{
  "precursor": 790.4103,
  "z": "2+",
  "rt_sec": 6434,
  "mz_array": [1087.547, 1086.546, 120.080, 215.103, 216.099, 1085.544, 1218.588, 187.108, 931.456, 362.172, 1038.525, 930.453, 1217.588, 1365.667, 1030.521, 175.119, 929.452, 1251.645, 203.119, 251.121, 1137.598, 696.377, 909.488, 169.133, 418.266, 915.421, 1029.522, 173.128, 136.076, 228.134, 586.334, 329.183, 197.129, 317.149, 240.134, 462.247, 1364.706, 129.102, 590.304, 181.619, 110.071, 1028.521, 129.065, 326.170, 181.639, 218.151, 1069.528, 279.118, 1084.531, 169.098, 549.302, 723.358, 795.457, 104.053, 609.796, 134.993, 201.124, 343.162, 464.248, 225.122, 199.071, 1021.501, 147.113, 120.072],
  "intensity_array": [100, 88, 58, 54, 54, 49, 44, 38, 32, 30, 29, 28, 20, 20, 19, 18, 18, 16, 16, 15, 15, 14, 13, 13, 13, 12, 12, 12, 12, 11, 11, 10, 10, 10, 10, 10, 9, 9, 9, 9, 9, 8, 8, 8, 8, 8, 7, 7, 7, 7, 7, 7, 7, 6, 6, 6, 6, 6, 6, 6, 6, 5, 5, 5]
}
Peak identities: 147.113 = y1 +K; 218.151 = y2 +A; 418.266 = y4 +SI; 549.302 = y5 +M; 696.377 = y6 +F; 909.488 = y8 +NV; 1038.525 = y9 +E; 1137.598 = y10 +V; 1251.645 = y11 +N; 216.099 = b2 +TN; 329.183 = b3 +L; 129.102 = y1-H2O; 201.124 = y2-NH3; 1021.501 = y9-NH3; 199.071 = b2-NH3; 343.162 = internal NVE; 104.053 = imm M; 120.080 = imm F
Rank 1: TNLNVENVFMSIAK
Reliability: 99%
Modifications: none | Calculated monoisotopic mass: 1578.8076 Da | Explained intensity: 25% | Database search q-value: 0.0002 | Source protein: Ras-related protein RABE1d (RABE1D, Q9LZD4) | Protein's organism: Arabidopsis thaliana | Observed mass: 1578.806 Da | Residues the ladder does not order: T1-N2, N7-V8, S11-I12

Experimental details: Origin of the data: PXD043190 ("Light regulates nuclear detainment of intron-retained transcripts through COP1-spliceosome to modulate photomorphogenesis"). Sample source (organism): Arabidopsis thaliana. Cleaved with trypsin. Instrument used: Orbitrap Fusion. Fragmentation used: HCD.